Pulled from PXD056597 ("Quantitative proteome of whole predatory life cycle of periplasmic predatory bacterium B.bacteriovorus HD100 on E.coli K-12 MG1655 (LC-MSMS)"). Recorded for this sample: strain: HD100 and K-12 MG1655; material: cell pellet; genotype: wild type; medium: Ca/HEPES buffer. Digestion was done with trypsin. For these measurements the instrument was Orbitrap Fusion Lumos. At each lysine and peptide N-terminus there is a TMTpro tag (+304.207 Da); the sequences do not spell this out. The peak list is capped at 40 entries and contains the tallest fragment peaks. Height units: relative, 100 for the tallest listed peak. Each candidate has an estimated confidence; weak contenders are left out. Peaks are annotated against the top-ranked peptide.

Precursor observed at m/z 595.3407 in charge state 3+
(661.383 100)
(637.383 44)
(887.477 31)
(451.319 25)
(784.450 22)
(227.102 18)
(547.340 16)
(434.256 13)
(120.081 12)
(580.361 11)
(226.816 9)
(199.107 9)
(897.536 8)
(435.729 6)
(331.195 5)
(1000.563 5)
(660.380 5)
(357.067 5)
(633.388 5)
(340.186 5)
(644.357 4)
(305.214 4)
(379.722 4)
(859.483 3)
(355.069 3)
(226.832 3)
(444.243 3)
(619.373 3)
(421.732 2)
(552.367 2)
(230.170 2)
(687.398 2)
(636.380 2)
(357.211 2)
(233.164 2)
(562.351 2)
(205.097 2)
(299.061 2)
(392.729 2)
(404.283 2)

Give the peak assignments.
120.08: immonium F
199.11: int. PE-CO
205.10: int. FG
227.10: int. PE
305.21: whole tag
340.19: int. PEL
392.73: y4++
434.26: b1
451.32: y1
547.34: b2
562.35: y2-H2O
580.36: y2
619.37: y3-H2O
633.39: a3
637.38: y3
644.36: b3-NH3
661.38: b3
784.45: y4
859.48: a5
887.48: b5
897.54: y5
1000.56: b6

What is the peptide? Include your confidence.
ELNPELFGEK
Match confidence: 0.99
Close rivals: nothing close

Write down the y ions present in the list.
y1, y2, y3, y4 and y5.

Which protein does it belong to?
Uncharacterized protein (Bd3261, Q6MIA5), residues 18 to 27.